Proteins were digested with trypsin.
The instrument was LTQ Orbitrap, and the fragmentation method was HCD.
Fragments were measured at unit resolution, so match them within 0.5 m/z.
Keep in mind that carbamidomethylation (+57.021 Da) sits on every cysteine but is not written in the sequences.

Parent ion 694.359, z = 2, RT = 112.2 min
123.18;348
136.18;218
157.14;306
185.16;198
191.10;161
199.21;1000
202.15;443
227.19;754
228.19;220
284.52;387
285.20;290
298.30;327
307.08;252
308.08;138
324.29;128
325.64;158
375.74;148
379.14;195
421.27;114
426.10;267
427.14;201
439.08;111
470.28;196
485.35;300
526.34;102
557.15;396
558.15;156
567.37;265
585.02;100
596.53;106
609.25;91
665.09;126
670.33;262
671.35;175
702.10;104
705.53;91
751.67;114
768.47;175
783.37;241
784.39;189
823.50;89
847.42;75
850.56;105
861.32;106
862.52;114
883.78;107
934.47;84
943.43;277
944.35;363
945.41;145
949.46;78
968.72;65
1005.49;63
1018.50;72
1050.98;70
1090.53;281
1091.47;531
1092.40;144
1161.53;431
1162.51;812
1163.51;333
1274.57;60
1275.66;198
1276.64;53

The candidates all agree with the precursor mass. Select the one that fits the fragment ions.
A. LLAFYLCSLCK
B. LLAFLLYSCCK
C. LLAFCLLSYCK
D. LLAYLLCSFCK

C fits best. Matched fragment ions of the b and y series: 8 for A, 9 for B, 11 for C and 8 for D.

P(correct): 99%
Peak assignments: 136.18 -> imm(Y), 199.21 -> a2+, 227.19 -> b2+, 298.30 -> b3+, 307.08 -> y2+, 470.28 -> y3+, 557.15 -> y4+, 558.15 -> y4+ iso1, 670.33 -> y5+, 783.37 -> y6+, 943.43 -> y7+, 1090.53 -> y8+, 1161.53 -> y9+, 1274.57 -> y10+